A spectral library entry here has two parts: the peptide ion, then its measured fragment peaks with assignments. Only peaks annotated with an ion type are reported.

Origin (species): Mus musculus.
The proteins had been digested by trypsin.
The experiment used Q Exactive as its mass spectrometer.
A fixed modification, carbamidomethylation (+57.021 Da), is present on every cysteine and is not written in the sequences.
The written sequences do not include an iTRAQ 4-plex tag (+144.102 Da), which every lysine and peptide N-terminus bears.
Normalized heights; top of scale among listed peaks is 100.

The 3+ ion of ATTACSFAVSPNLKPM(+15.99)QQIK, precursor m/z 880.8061
120.081	17	imm(F)
133.043	9	imm(C(cam))
145.108	42	whole tag
188.150	15	a1
212.103	15	PN internal
216.146	23	b1
291.215	63	y1
306.144	9	SFA internal
317.194	15	b2
377.128	7	CSF-H2O internal
395.139	9	CSF internal
400.231	24	b3-H2O
404.299	32	y2
418.242	19	b3
461.283	8	a4
471.268	21	b4-H2O
489.278	27	b4
515.330	8	y3-NH3
532.357	9	y3
597.385	26	PNLK internal
621.315	9	a5
643.389	14	y4-NH3
649.309	20	b5
660.415	8	y4
718.331	20	b6-H2O
736.341	25	b6
743.458	11	y5-CH4SO
840.506	100	y6-CH4SO
855.417	10	a7
865.397	19	b7-H2O
883.411	19	b7
904.502	15	y6
954.449	30	b8
1053.512	8	b9
1112.704	11	y7-CH4SO
1140.543	8	b10
1436.886	9	y10-CH4SO
Assignment confidence: 90%